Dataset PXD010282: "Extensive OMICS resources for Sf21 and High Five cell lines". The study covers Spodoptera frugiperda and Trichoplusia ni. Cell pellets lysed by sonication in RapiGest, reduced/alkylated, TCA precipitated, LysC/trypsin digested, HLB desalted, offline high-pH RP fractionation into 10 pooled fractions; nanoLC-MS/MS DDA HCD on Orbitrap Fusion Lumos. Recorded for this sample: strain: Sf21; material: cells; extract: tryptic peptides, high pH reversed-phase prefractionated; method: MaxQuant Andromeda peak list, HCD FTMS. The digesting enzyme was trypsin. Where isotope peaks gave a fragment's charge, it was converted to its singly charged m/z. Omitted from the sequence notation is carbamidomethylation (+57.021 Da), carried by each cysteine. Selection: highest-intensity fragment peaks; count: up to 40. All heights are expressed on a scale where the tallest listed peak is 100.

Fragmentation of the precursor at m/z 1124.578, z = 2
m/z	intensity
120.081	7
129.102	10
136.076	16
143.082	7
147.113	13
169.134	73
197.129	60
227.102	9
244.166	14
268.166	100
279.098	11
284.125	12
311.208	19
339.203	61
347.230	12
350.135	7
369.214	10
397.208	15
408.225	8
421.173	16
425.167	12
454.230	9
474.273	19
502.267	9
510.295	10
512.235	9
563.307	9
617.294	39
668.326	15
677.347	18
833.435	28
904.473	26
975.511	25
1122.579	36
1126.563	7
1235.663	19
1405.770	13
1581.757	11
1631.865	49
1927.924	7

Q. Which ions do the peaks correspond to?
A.
y1 +K 147.11
y3 +SI 347.23
y5 +SE 563.31
y6 +N 677.35
y8 +GV 833.44
y9 +A 904.47
y10 +A 975.51
y11 +F 1122.58
y12 +I 1235.66
y14 +GL 1405.77
y16 +PE 1631.87
b2 +PV 197.13
b3 +A 268.17
b4 +A 339.20
b5 +Y 502.27
b6 +D 617.29
y1-H2O 129.10
a2 169.13
a4 311.21
a5 474.27
int. AA 143.08
int. PE 227.10
int. YD 279.10
int. PEG 284.13
int. AYD 350.14
int. PEGL 397.21
int. AAYD 421.17
int. PEGLI 510.30
Imm-F 120.08
Imm-Y 136.08

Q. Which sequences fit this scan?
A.
1. PVAAYDPEGLIFAAGVNSESIK (confidence 0.99)

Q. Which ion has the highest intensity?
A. m/z 268.166 represents b3, namely the first 3 residues (PVA), charge 1+.

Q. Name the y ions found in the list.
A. y1, y3, y5, y6, y8, y9, y10, y11, y12, y14 and y16.

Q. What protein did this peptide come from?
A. SFRICE_013273 (SFRICE_013273, A0A2H1WMB6, Spodoptera frugiperda), residues 208 to 229; the same sequence is also encoded elsewhere (other genes: 2).

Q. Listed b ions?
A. b2, b3, b4, b5 and b6.